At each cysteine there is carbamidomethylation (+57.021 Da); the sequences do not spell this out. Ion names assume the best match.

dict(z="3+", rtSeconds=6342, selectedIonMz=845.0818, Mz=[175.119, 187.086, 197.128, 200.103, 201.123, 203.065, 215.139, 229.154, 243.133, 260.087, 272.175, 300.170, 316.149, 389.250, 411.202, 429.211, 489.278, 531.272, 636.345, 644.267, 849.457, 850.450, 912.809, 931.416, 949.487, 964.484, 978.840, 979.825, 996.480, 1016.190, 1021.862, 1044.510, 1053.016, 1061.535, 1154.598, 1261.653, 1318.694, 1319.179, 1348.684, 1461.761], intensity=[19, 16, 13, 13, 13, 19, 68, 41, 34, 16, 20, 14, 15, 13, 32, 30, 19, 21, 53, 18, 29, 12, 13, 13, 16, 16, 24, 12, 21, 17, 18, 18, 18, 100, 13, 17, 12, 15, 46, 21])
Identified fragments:
175.119 → y1 +R
489.278 → y4 +SNL
636.345 → y5 +F
849.457 → y7 +NV
964.484 → y8 +D
1061.535 → y9 +P
531.272 → y9 2+
1261.653 → y11 +SL
1348.684 → y12 +S
1461.761 → y13 +I
996.480 → y17 2+
1053.016 → y18 2+ +L
243.133 → b2 +EL
429.211 → b3 +W
1044.510 → y9-NH3
411.202 → b3-H2O
215.139 → a2
201.123 → int IS
272.175 → int LW-CO
300.170 → int LW
Candidate: ELWLYDN[Deamidated]HISSLPDNVFSNLR
Chance of being right: 90%
Mass error: -1.9 ppm
Intensity explained: 65%
Protein: Leucine-rich repeat-containing protein 15 (LRRC15, Q8TF66)
Location: 297-317
Order taken from the database: E1-L2, Y5-H8, S11-L12, N15-V16, S18-L20

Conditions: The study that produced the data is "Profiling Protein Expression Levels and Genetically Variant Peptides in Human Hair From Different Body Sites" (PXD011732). Material from Homo sapiens was analysed. Proteins were digested with trypsin. The instrument in this experiment was Q Exactive; ions were fragmented by HCD.